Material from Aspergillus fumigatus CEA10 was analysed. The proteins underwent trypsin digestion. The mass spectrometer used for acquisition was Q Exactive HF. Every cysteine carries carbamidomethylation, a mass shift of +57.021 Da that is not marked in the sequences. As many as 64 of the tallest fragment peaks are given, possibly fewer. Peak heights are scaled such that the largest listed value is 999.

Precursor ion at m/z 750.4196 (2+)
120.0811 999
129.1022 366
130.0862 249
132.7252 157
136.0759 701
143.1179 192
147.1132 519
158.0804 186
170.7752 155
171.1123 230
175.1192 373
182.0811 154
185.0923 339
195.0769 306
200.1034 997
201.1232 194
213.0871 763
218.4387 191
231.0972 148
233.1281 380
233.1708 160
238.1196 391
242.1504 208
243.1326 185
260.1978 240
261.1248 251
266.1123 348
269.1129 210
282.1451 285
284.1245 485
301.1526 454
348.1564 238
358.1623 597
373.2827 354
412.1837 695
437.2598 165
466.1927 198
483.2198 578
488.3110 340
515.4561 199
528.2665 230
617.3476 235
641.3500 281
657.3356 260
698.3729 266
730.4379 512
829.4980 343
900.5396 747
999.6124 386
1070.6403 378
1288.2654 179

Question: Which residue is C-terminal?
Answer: The residue is lysine (K).

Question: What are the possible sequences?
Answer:
#1 ETAQAVAVLEDLIK: 99%

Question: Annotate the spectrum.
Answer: 147.1132 = y1, 260.1978 = y2, 373.2827 = y3, 488.3110 = y4, 617.3476 = y5, 730.4379 = y6, 829.4980 = y7, 900.5396 = y8, 999.6124 = y9, 1070.6403 = y10, 231.0972 = b2, 129.1022 = y1-H2O, 130.0862 = y1-NH3, 213.0871 = b2-H2O, 284.1245 = b3-H2O, 412.1837 = b4-H2O, 483.2198 = b5-H2O, 242.1504 = int(AVA), 301.1526 = int(TAQ), 358.1623 = int(LED)

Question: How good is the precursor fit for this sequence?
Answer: Calculation gives m/z 750.4194, hence an error of +0.2 ppm.